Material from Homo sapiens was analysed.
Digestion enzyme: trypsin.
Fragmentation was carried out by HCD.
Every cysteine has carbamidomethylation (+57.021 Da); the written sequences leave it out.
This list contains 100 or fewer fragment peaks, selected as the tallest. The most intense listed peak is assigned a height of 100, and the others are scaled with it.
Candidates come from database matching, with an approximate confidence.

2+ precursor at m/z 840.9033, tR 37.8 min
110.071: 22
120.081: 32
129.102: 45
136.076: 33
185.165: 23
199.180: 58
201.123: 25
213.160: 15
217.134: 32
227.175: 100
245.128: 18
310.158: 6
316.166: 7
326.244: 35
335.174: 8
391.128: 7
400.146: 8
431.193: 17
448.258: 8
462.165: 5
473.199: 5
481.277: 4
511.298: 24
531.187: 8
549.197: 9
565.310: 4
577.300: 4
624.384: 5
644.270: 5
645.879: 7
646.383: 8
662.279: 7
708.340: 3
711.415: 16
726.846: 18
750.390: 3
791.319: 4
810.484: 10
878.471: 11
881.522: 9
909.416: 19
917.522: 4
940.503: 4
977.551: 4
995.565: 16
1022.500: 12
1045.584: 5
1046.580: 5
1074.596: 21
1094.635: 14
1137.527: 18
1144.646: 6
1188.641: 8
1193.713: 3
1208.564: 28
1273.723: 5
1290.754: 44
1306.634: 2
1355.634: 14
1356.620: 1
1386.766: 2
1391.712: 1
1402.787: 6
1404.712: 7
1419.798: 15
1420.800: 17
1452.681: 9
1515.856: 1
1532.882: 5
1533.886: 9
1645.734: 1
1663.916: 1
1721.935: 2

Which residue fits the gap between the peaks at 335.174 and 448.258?
Between the peaks lies a gap of 113.084, matching leucine or isoleucine (L/I), for which the residue mass is 113.084.

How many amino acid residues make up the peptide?
Residue count: 15.

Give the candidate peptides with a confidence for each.
1. EVPFADLSNMEIGMK - high

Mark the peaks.
F immonium = 120.081; y1-H2O = 129.102; a2 = 201.123; int. PFA = 316.166; y3 = 335.174; int. PFAD = 431.193; y4 = 448.258; int. SNME = 462.165; y5 = 577.300; y6 = 708.340; y13 2+ = 726.846; y8 = 909.416; y9 = 1022.500; y10 = 1137.527; y11 = 1208.564; y12 = 1355.634; y13 = 1452.681

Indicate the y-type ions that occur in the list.
y3, y4, y5, y6, y8, y9, y10, y11, y12 and y13.

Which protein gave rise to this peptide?
Scaffold protein ILK (ILK, Q13418), residues 389 to 403.

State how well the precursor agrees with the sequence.
m/z calculated: 840.9022. Resulting error: +1.3 ppm.